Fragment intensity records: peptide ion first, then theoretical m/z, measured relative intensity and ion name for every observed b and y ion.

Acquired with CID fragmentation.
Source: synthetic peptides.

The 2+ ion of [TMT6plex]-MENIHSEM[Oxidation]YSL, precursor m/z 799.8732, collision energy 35
  (1217.549 m/z, 3) [b8]
  (1109.493 m/z, 3) [y9]
  (1070.514 m/z, 28) [b7]
  (995.450 m/z, 3) [y8]
  (941.471 m/z, 24) [b6]
  (882.366 m/z, 20) [y7]
  (854.439 m/z, 76) [b5]
  (745.307 m/z, 8) [y6]
  (734.326 m/z, 46) [b10 2+]
  (717.380 m/z, 54) [b4]
  (690.810 m/z, 77) [b9 2+]
  (658.275 m/z, 1) [y5]
  (609.278 m/z, 100) [b8 2+]
  (604.296 m/z, 17) [b3]
  (535.761 m/z, 38) [b7 2+]
  (529.233 m/z, 7) [y4]
  (490.253 m/z, 7) [b2]
  (471.239 m/z, 13) [b6 2+]
  (427.723 m/z, 11) [b5 2+]
  (382.197 m/z, 1) [y3]
  (361.211 m/z, 1) [b1]

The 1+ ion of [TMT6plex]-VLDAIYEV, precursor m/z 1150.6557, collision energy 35
  (1033.577 m/z, 100) [b7]
  (904.534 m/z, 65) [b6]
  (822.424 m/z, 1) [y7]
  (741.471 m/z, 90) [b5]
  (628.387 m/z, 56) [b4]
  (557.350 m/z, 74) [b3]
  (442.323 m/z, 7) [b2]
  (329.239 m/z, 2) [b1]

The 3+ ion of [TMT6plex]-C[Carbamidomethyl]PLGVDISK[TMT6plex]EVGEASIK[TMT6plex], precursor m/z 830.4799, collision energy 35
  (1505.894 m/z, 2) [y10]
  (1071.571 m/z, 2) [b8]
  (1061.604 m/z, 5) [y8]
  (1057.582 m/z, 9) [b16 2+]
  (1050.620 m/z, 100) [y16 2+]
  (1002.093 m/z, 7) [y15 2+]
  (1001.040 m/z, 13) [b15 2+]
  (984.539 m/z, 4) [b7]
  (957.524 m/z, 11) [b14 2+]
  (945.551 m/z, 15) [y14 2+]
  (932.561 m/z, 12) [y7]
  (922.005 m/z, 27) [b13 2+]
  (917.040 m/z, 1) [y13 2+]
  (871.455 m/z, 31) [b6]
  (867.506 m/z, 10) [y12 2+]
  (857.484 m/z, 9) [b12 2+]
  (833.493 m/z, 3) [y6]
  (809.993 m/z, 49) [y11 2+]
  (779.439 m/z, 24) [b10 2+]
  (776.472 m/z, 6) [y5]
  (756.428 m/z, 7) [b5]
  (753.451 m/z, 6) [y10 2+]
  (714.918 m/z, 11) [b9 2+]
  (709.935 m/z, 6) [y9 2+]
  (657.359 m/z, 4) [b4]
  (647.429 m/z, 17) [y4]
  (600.338 m/z, 5) [b3]
  (576.392 m/z, 9) [y3]
  (489.360 m/z, 8) [y2]
  (487.254 m/z, 1) [b2]
  (390.201 m/z, 23) [b1]
  (376.276 m/z, 15) [y1]